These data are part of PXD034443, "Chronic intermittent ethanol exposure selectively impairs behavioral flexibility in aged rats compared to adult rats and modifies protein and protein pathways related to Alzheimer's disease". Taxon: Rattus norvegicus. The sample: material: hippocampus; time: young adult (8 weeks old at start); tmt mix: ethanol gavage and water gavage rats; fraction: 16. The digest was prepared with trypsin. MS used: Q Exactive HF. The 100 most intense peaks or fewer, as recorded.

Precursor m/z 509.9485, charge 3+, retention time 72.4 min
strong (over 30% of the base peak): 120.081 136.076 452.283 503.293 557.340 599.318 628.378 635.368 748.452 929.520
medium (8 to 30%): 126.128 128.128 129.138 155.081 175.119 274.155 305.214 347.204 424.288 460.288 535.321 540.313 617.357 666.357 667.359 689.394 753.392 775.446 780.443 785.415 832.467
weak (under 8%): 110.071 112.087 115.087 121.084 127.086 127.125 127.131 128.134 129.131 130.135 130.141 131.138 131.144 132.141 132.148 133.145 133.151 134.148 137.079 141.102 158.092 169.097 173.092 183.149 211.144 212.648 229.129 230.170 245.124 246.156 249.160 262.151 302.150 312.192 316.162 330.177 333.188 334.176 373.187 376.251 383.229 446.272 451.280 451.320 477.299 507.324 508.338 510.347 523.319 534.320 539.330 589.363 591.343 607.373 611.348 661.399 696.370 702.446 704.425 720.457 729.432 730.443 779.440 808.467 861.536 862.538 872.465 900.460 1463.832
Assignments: 175.12 y1, 246.16 y2, 347.20 y3, 460.29 y4, 557.34 y5, 628.38 y6, 775.45 y7, 832.47 y8, 929.52 y9, 452.28 b1, 599.32 b2, 696.37 b3, 753.39 b4, 900.46 b5, 158.09 y1-17, 229.13 y2-17, 330.18 y3-17, 539.33 y5-18, 540.31 y5-17, 611.35 y6-17, 535.32 b2-64, 689.39 b4-64, 424.29 a1, 872.47 a5, 127.09 int PG-28, 141.10 int AP-28, 155.08 int PG, 169.10 int AP, 173.09 int TA, 183.15 int PL-28, 211.14 int PL, 302.15 int PGF, 312.19 int PLT, 373.19 int PGFA, 383.23 int APLT, 112.09 Imm-R-17, 120.08 Imm-F, 305.21 whole tag, 126.13 tag reporter, 127.13 tag reporter, 127.13 tag reporter, 128.13 tag reporter, 128.13 tag reporter, 129.13 tag reporter, 129.14 tag reporter, 130.14 tag reporter, 130.14 tag reporter, 131.14 tag reporter, 131.14 tag reporter, 132.14 tag reporter, 132.15 tag reporter, 133.15 tag reporter, 133.15 tag reporter, 134.15 tag reporter, 121.08 Imm-F iso1
Match: [TMTpro]-FM[Oxidation]PGFAPLTAR [99%]
Modifications: a TMTpro tag on the N-terminus and oxidation on M2; Elemental formula: C65[13C]7H111N15[15N]2O17S; Precursor error: -0.2 ppm; Intensity explained: 66%; Bond coverage: 10 of 10; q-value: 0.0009; Neutral mass: 1526.824 Da